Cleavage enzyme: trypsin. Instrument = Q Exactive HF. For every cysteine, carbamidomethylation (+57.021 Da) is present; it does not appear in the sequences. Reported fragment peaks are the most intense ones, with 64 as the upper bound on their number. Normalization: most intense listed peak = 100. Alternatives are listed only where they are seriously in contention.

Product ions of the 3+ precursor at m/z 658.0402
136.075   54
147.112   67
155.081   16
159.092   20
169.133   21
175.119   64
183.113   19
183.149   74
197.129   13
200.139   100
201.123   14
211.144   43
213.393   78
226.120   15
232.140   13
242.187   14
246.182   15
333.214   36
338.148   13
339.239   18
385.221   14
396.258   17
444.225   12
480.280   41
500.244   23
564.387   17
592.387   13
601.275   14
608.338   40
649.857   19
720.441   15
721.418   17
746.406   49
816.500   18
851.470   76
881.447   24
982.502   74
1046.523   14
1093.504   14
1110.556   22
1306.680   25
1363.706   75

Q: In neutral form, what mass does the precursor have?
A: 1971.099 Da; that is (m/z − 1.00728) times 3.

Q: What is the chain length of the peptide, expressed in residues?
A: 18 residues long.

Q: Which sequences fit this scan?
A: AAKPIKGPVQTCIQFSVK, very high, 99%

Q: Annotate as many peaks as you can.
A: 147.112 is y1 | 155.081 is int GP | 169.133 is int PV-CO | 183.149 is int PI-CO | 197.129 is int PV | 200.139 is int AK | 211.144 is int PI | 242.187 is int IK | 246.182 is y2 | 333.214 is y3 | 339.239 is int KPI | 396.258 is int PIKG | 480.280 is y4 | 592.387 is b6-NH3 | 608.338 is y5 | 721.418 is y6 | 746.406 is y13²⁺ | 851.470 is y15²⁺ | 881.447 is y7 | 982.502 is y8 | 1110.556 is y9 | 1306.680 is y11 | 1363.706 is y12

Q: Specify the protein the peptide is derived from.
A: NTR domain-containing protein (DPMN_128611, A0A9D4JWL6), residues 910 to 927.

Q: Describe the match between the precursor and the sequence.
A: Against the calculated m/z of 658.0398, the error is +0.6 ppm.

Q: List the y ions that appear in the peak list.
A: y1, y2, y3, y4, y5, y6, y7, y8, y9, y11, y12, y13 and y15.

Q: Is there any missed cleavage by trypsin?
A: The sequence shows 1: after K6.